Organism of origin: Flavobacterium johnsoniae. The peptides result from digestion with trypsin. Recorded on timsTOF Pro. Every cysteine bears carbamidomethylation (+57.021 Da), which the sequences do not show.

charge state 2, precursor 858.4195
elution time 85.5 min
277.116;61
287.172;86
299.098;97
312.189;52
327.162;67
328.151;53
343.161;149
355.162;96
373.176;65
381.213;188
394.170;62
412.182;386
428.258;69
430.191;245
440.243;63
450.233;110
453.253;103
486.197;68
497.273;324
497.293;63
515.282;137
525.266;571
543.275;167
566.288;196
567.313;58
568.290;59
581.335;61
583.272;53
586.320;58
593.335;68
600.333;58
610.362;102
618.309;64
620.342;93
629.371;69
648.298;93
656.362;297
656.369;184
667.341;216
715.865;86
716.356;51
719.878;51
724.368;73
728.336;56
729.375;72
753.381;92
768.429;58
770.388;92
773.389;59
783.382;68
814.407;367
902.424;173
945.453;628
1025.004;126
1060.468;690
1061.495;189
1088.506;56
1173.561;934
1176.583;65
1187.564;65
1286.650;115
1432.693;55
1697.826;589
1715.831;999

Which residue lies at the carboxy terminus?
Lysine [K].

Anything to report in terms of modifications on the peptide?
Yes, the peptide is modified: deamidation on N1.

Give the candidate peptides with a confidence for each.
N[+0.9840]GLGSILDMFTGGAFSK (98%)

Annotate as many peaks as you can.
- 343.161: b4
- 381.213: y3
- 412.182: b5-H2O
- 430.191: b5
- 515.282: a6
- 525.266: b6-H2O
- 543.275: b6
- 566.288: y6
- 656.362: b7
- 667.341: y7
- 715.865: y14^2+
- 753.381: b8-H2O
- 814.407: y8
- 902.424: b9
- 945.453: y9
- 1060.468: y10
- 1173.561: y11
- 1286.650: y12
- 1715.831: precursor

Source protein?
Protein translocase subunit SecY (secY, A0A1M7D911), residues 56 to 72.

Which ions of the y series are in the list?
y3, y6, y7, y8, y9, y10, y11, y12 and y14.

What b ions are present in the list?
b4, b5, b6, b7 and b9.

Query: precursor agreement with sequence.
That is an error of +0.5 ppm, since the calculated m/z is 858.4191.